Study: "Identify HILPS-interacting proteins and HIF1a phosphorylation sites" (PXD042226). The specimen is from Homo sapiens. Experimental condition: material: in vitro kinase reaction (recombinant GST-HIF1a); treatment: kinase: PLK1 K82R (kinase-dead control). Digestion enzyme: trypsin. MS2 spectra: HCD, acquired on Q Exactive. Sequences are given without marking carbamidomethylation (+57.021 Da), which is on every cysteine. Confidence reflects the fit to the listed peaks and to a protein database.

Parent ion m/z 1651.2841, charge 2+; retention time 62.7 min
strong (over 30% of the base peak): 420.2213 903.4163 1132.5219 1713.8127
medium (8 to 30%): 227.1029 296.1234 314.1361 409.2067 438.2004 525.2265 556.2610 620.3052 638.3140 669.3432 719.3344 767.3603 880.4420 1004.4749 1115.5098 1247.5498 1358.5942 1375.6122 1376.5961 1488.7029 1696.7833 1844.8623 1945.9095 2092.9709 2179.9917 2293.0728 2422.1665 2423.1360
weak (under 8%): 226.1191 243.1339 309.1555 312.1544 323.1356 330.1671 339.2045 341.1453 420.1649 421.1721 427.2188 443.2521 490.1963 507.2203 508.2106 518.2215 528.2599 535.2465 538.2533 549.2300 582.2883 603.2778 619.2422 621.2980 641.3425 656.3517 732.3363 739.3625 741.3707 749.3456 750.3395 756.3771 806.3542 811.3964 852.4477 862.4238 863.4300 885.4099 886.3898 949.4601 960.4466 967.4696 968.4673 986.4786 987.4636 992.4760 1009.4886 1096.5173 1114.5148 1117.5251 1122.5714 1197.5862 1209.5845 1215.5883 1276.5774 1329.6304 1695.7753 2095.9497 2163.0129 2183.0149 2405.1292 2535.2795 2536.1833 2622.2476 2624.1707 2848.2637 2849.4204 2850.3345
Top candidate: LEPNPESLELSFTMPQIQDQTPSPSDGSTR
Confidence: 0.99
Modified residues: none | Elemental formula: C140H221N37O53S | Precursor mass error: +2.4 ppm | Explained intensity: 81% | From protein: Hypoxia-inducible factor 1-alpha (HIF1A, Q16665) | Protein positions: 478-507 | Neutral mass: 3300.554 Da
Peak identities: 226.12 PQ internal | 227.10 EP internal | 243.13 b2 | 296.12 PES-H2O internal | 309.16 PNP internal | 312.15 ESL-H2O internal | 314.14 PES internal | 323.14 EPN-H2O internal | 330.17 ESL internal | 339.20 PQI internal | 341.15 EPN internal | 420.22 y4 | 427.22 PESL internal | 438.20 EPNP internal | 443.25 SLEL internal | 518.22 y5-NH3 | 535.25 y5 | 556.26 PESLE internal | 582.29 PQIQD internal | 638.31 PNPESL internal | 669.34 PESLEL internal | 719.33 y7 | 739.36 a7 | 749.35 b7-H2O | 750.34 b7-NH3 | 767.36 b7 | 806.35 y8 | 852.45 a8 | 862.42 b8-H2O | 863.43 b8-NH3 | 880.44 b8 | 885.41 y9-H2O | 886.39 y9-NH3 | 903.42 y9 | 992.48 b9-NH3 | 1004.47 y10 | 1009.49 b9 | 1114.51 y11-H2O | 1115.51 y11-NH3 | 1122.57 b10 | 1132.52 y11 | 1209.58 b11 | 1247.55 y12 | 1358.59 y13-NH3 | 1375.61 y13 | 1488.70 y14 | 1695.78 y16-H2O | 1696.78 y16-NH3 | 1713.81 y16 | 1844.86 y17 | 1945.91 y18 | 2092.97 y19 | 2179.99 y20 | 2293.07 y21 | 2405.13 y22-NH3 | 2422.17 y22 | 2622.25 y24